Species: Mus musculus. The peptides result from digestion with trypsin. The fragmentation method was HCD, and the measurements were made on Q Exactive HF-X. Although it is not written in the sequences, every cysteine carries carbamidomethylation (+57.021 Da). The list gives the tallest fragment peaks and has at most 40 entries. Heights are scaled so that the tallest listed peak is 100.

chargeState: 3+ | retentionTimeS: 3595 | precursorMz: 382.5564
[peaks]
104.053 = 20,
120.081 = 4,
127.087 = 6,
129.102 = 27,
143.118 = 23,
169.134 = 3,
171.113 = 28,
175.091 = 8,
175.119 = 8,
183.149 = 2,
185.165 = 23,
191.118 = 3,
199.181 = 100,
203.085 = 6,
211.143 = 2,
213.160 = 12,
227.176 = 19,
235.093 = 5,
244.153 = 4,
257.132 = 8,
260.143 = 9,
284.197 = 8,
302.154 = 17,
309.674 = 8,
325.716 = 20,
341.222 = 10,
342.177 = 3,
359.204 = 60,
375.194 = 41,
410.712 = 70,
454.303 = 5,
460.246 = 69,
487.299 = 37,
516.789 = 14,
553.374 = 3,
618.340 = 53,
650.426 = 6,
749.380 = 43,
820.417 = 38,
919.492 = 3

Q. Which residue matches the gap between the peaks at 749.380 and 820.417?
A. Delta = 71.037; match: alanine (A) (residue mass 71.037).

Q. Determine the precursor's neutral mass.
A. Computed: 1144.647 Da. Method: (m/z − 1.00728) × 3.

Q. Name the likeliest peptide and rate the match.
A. LIVAMMKPSR
Estimated confidence: 99%

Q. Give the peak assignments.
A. {"175.119": "y1", "359.204": "y3", "487.299": "y4", "244.153": "y4(2+)", "618.340": "y5", "309.674": "y5(2+)", "749.380": "y6", "375.194": "y6(2+)", "820.417": "y7", "410.712": "y7(2+)", "919.492": "y8", "460.246": "y8(2+)", "516.789": "y9(2+)", "227.176": "b2", "342.177": "y3-NH3", "199.181": "a2", "143.118": "VA-CO internal", "171.113": "VA internal", "175.091": "AM-CO internal", "185.165": "IV-CO internal", "203.085": "AM internal", "213.160": "IV internal", "260.143": "MK internal", "284.197": "IVA internal", "302.154": "VAM internal", "104.053": "immonium M"}

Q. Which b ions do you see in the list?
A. b2.

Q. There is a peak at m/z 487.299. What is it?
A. m/z 487.299 is labelled y4, which refers to the last 4 residues (KPSR), charge 1+.

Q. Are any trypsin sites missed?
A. It has none.

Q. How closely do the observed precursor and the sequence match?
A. We calculate m/z 382.5560, so the error is +1.1 ppm.